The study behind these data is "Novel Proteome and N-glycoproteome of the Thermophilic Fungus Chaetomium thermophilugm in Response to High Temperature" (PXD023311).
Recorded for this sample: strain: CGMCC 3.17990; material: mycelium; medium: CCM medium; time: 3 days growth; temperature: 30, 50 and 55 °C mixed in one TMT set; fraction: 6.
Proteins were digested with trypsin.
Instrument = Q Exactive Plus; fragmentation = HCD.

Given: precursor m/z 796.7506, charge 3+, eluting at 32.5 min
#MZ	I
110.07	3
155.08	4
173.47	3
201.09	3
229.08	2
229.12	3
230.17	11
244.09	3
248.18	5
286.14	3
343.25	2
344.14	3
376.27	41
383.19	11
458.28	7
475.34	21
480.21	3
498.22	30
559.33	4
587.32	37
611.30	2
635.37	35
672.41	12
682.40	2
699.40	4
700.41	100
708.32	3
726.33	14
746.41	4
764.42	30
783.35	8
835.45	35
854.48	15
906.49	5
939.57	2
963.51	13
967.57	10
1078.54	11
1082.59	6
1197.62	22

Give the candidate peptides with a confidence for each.
1. [TMT6plex]-IDEIPGLDDLDGAAEC[Carbamidomethyl]VK[TMT6plex] (confident)

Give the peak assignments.
376.27 (y1) | 475.34 (y2) | 635.37 (y3) | 764.42 (y4) | 835.45 (y5) | 906.49 (y6) | 963.51 (y7) | 1078.54 (y8) | 343.25 (b1) | 458.28 (b2) | 587.32 (b3) | 700.41 (b4) | 854.48 (b6) | 967.57 (b7) | 1082.59 (b8) | 1197.62 (b9) | 746.41 (y4-H2O) | 682.40 (b4-H2O) | 559.33 (a3) | 672.41 (a4) | 939.57 (a7) | 155.08 (internal-PG) | 201.09 (internal-AE) | 229.12 (internal-LD) | 244.09 (internal-DGA) | 286.14 (internal-GLD) | 344.14 (internal-LDD) | 383.19 (internal-PGLD) | 498.22 (internal-PGLDD) | 611.30 (internal-PGLDDL) | 230.17 (intact tag)

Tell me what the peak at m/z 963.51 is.
Ion y7 is the peak at m/z 963.51: the last 7 residues (GAAECVK), charge 1+.

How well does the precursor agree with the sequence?
The calculated m/z is 796.7505, so the error is +0.2 ppm.

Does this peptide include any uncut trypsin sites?
No site was missed.